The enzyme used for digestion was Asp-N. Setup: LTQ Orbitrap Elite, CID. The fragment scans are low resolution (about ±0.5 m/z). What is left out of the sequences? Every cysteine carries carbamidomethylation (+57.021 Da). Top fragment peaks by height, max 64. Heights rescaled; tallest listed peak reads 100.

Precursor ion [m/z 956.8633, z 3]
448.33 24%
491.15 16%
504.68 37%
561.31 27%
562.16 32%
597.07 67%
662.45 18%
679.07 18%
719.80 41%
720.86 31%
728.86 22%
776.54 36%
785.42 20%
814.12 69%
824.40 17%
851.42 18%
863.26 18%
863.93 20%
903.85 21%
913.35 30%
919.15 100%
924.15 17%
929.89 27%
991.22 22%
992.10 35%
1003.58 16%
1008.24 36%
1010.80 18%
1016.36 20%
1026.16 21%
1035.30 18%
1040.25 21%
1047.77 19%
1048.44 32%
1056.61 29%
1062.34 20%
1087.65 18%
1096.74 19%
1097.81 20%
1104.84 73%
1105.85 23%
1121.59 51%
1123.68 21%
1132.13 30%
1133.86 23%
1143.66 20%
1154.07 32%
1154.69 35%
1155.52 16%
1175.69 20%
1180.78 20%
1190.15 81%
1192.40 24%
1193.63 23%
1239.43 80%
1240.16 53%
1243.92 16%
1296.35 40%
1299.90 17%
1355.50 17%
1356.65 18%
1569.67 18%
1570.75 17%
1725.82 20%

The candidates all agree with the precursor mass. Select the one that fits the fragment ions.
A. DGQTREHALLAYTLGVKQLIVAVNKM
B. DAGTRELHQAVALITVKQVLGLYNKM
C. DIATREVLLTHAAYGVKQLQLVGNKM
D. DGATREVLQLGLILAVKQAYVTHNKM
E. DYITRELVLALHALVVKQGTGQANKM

Candidate A. Matched b and y ion counts: 26 for A, 7 for B, 6 for C, 3 for D and 4 for E.

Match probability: 0.99
Annotated peaks:
- 448.33: b8++
- 491.15: y4
- 504.68: b9++
- 561.31: b10++
- 562.16: y5
- 597.07: b11++
- 719.80: b13-H2O++
- 728.86: b13++
- 776.54: b14-H2O++
- 785.42: b14++
- 814.12: b15++
- 824.40: b7
- 863.93: b16++
- 991.22: b18++ or b9-NH3
- 1008.24: b9
- 1048.44: b19++
- 1104.84: b20++
- 1121.59: b10
- 1143.66: y10
- 1154.07: b21++
- 1180.78: b22-H2O++
- 1190.15: b22++
- 1192.40: b11
- 1239.43: b23++
- 1296.35: b24++
- 1299.90: y12
- 1355.50: b12
- 1569.67: b14
- 1570.75: b14 isotope
- 1725.82: b16